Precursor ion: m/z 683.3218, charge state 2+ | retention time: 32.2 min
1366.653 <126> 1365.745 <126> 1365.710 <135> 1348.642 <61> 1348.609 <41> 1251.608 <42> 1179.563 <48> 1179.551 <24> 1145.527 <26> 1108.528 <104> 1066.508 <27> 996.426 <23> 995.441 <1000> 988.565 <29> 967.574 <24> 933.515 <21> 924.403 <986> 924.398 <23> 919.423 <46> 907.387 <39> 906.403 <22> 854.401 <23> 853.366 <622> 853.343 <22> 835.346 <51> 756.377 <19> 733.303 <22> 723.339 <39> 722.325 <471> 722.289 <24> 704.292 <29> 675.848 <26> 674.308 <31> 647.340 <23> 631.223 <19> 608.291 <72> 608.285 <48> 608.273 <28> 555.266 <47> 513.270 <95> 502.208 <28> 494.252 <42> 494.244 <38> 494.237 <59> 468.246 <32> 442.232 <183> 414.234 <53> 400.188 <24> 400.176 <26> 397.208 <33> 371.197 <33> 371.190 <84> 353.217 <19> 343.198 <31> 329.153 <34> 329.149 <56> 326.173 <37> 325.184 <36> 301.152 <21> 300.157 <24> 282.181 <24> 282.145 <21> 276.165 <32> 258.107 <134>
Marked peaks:
276.165  y(2)
494.237  y(4)
608.285  y(5)
722.325  y(6)
853.366  y(7)
924.403  y(8)
995.441  y(9)
1108.528  y(10)
1179.563  y(11)
258.107  b(3)
371.190  b(4)
442.232  b(5)
513.270  b(6)
835.346  y(7)-H2O
906.403  y(8)-H2O
907.387  y(8)-NH3
343.198  a(4)
414.234  a(5)
674.308  precursor-H2O(2+)
300.157  int(N[Deamidated]AL)
Leading candidate: AN[Deamidated]ALAAMNNSMTR
Estimated confidence: 98%
Runners-up: none close
Modifications: deamidation on N2
Formula: C53H92N18O20S2
Precursor error: +8.3 ppm
Bonds covered: 9 of 12
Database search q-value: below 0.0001
Order not fixed by the main ion series: A1-N2, S10-M11, T12-R13

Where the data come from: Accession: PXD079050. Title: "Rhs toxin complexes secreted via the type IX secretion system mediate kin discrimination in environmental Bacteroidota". The sample under study is from Chryseobacterium nematophagum. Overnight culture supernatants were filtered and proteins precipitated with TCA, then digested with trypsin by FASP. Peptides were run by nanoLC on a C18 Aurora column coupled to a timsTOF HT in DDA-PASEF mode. Recorded for this sample: material: culture supernatant (secreted proteins); genotype: wild type; time: overnight culture; extract: TCA precipitation. Proteins were subjected to digestion with trypsin. MS instrument: timsTOF HT.